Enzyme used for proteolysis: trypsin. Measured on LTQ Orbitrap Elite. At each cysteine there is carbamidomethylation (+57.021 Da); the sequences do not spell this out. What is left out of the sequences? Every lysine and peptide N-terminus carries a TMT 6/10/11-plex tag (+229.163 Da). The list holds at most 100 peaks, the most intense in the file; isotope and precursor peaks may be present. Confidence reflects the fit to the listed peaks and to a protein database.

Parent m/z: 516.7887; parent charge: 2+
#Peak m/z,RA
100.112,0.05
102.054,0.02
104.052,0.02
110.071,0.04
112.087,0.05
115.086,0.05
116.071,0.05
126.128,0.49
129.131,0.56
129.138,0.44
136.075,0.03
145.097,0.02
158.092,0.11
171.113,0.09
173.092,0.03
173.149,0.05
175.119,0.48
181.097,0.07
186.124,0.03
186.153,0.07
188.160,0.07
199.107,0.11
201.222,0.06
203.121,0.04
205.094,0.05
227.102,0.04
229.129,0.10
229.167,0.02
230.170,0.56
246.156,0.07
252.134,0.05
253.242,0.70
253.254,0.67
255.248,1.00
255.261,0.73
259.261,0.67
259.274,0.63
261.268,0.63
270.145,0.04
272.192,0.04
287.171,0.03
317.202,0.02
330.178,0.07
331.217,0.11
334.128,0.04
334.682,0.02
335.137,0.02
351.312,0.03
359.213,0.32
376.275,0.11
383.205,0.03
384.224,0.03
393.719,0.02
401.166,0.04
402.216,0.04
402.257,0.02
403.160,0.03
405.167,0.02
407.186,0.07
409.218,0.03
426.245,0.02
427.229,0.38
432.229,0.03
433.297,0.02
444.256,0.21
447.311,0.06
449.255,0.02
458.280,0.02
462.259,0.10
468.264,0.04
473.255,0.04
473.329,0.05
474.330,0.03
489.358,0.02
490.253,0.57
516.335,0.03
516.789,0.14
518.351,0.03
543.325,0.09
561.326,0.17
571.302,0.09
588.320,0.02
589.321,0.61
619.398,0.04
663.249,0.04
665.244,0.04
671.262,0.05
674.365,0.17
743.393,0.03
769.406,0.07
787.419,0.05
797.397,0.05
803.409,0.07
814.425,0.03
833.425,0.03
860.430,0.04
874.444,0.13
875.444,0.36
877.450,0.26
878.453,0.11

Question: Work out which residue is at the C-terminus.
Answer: R = arginine.

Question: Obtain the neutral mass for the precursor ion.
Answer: M = (m/z − 1.00728) × 2 = 1031.563 Da.

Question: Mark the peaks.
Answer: 175.119 [y1], 246.156 [y2], 444.256 [y4], 543.325 [y5], 674.365 [y6], 359.213 [b1], 490.253 [b2], 589.321 [b3], 787.419 [b5], 158.092 [y1-NH3], 229.129 [y2-NH3], 330.178 [y3-NH3], 426.245 [y4-H2O], 427.229 [y4-NH3], 769.406 [b5-H2O], 331.217 [a1], 462.259 [a2], 561.326 [a3], 516.789 [precursor^2+], 252.134 [PTA-H2O internal], 270.145 [PTA internal], 102.054 [imm(E)], 104.052 [imm(M)], 112.087 [imm(R-NH3)], 230.170 [cleaved tag], 126.128 [reporter], 129.131 [reporter], 129.138 [reporter]

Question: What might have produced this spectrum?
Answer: EMVPTAR
Match confidence: firm